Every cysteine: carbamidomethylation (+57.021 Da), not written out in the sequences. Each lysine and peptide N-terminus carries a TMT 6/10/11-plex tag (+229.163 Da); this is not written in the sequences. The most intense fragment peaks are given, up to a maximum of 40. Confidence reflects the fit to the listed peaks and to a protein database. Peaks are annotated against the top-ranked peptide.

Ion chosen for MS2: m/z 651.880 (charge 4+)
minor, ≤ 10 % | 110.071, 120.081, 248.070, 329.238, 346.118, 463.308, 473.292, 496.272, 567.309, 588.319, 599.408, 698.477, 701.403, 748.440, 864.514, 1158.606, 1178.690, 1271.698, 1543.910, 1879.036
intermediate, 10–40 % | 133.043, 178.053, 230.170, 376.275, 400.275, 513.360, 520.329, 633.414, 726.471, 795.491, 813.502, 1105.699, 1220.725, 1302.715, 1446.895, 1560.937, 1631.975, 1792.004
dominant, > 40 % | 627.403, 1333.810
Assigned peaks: y1 (376.28), y2 (463.31), y3 (520.33), y4 (633.41), y5 (748.44), y6 (1105.70), y7 (1220.73), y8 (1333.81), y9 (1446.90), y10 (1560.94), y11 (1631.98), y12 (1792.00), y13 (1879.04), b1 (329.24), b2 (400.28), b3 (513.36), b4 (627.40), b5 (726.47), b6 (813.50), b9 (1158.61), b10 (1271.70), y10-17 (1543.91), b6-18 (795.49), a4 (599.41), a5 (698.48), internal SC (248.07), internal CAN (346.12), internal DK (473.29), internal DKD (588.32), internal LDKD (701.40), C(cam) immonium (133.04), whole tag (230.17)
Putative peptide: VALNVSCANLLDKDIGSK (confidence 0.99)
Modified residues: only the fixed ones
Formula: C105[13C]12H201N26[15N]3O34S
Explained intensity: 86%
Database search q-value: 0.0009
Order not shown by the fragments: none

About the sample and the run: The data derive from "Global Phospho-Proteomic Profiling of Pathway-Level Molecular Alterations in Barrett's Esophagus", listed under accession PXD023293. The sample was taken from Homo sapiens. The proteins had been digested by trypsin. Instrument for these spectra: Q Exactive HF-X. Fragments with a clear isotope pattern were recalculated as singly charged ions.